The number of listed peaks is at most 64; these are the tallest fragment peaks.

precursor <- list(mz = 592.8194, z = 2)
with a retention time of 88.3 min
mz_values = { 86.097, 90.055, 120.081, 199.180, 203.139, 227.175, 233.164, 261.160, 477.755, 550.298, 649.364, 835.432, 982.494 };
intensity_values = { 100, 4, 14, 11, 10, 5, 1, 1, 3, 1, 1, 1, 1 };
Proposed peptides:
#1 IIEGHVADFLA, confident
PTMs: none
Elemental formula: C55H85N13O16
Theoretical neutral mass: 1183.6237 Da
Precursor error: +0.4 ppm
Backbone bonds with an ion: 6 of 10
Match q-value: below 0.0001
Protein: ATP synthase subunit alpha (CNAG_05750, J9VP88)
Species: Cryptococcus neoformans
Measured neutral mass: 1183.624 Da
Order not shown by the fragments: E3-H5, A7-D8
Ion assignments: imm. L/I (86.097), imm. F (120.081), a2 (199.180), y2 (203.139), b2 (227.175), y1 (90.055), b9 (982.494), internal FL (261.160), b6 (649.364), internal FL-CO (233.164), b8 (835.432), b5 (550.298)

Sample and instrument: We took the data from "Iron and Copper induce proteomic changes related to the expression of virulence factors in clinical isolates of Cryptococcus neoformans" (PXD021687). The origin of the sample is Cryptococcus neoformans VNI. Recorded for this sample: strain: clinical isolate 2807 (VNI); material: cytoplasmic protein extract of yeast cells; medium: minimal medium. Enzymatic digestion was performed using trypsin. The instrument used was Q Exactive HF.